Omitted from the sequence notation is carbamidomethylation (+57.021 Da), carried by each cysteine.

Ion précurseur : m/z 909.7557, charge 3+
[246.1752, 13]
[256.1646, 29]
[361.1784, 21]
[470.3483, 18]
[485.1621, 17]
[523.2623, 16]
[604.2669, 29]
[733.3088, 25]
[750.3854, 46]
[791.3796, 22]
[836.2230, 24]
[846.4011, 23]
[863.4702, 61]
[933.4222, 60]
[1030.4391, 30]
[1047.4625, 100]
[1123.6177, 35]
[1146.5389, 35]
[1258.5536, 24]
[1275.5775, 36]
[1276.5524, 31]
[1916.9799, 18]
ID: VNLSHAQINECSVEVNSLENEADR
Match confidence: 0.90
Other possibilities: -
Modified residues: only the fixed ones; Chemical formula: C110H179N35O44S; Precursor error: -4.1 ppm; Share of listed intensity explained: 69%; Bonds covered: 10 of 23; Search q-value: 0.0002; Observed mass: 2726.245 Da; Order taken from the database: V1-Q7, N9-V13, N20-E21, A22-R24
Identified fragments:
y3+ 361.1784
y5+ 604.2669
y6+ 733.3088
b7+ 750.3854
y7+ 846.4011
b8+ 863.4702
y8+ 933.4222
y9-NH3+ 1030.4391
y9+ 1047.4625
y10+ 1146.5389
y11-NH3+ 1258.5536
y11+ 1275.5775

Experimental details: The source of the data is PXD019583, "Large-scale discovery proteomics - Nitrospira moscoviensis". This sample is of Nitrospira moscoviensis origin. Conditions of this sample: run type: fraction series; strain: M-1; genome: NZ_CP011801.1; material: cells; medium: NOB mineral salts medium with nitrite; setting: membrane bioreactor, steady state; extract: soluble protein fraction, high pH reversed-phase fractionated; fraction: high pH fraction 3. Protein cleavage by trypsin. The instrument was Q Exactive.